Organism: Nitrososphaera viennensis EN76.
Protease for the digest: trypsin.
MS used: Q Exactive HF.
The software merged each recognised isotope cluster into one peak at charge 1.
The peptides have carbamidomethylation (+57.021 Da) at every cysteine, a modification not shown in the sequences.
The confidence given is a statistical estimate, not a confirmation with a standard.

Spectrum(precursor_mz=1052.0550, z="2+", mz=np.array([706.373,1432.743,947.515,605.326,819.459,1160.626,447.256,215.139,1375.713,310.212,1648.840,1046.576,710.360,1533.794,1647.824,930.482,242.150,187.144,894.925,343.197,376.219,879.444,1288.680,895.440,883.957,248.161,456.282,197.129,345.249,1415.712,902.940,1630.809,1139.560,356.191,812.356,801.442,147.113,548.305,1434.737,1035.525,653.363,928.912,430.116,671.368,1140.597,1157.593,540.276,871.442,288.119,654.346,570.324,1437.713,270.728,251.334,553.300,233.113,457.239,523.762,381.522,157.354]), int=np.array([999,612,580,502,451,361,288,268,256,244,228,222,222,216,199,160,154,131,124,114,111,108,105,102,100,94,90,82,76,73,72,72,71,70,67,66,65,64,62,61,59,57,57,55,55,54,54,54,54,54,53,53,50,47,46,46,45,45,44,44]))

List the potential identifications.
{"ITIQNTGSQNVQITGTAQTK": "very strong, 99%"}

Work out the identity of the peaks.
147.113,y1
187.144,a2
197.129,b2-H2O
215.139,b2
242.150,IQ internal
248.161,y2
310.212,b3-H2O
343.197,TIQ internal
356.191,IQN internal
376.219,y3
447.256,y4
456.282,b4
457.239,TIQN internal
548.305,y5
553.300,b5-NH3
570.324,b5
605.326,y6
653.363,b6-H2O
654.346,b6-NH3
671.368,b6
706.373,y7
801.442,y8-H2O
819.459,y8
879.444,y17-H2O++
930.482,y9-NH3
947.515,y9
1046.576,y10
1139.560,b11-NH3
1160.626,y11
1288.680,y12
1375.713,y13
1415.712,y14-NH3
1432.743,y14
1533.794,y15
1630.809,y16-NH3
1647.824,y16
1648.840,y16 isotope

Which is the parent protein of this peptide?
Emp24/gp25L/p24 family protein (NVIE_023440, A0A060HMA0), residues 101 to 120.

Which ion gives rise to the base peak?
m/z 706.373 corresponds to y7, i.e. the last 7 residues (TGTAQTK), charge 1+.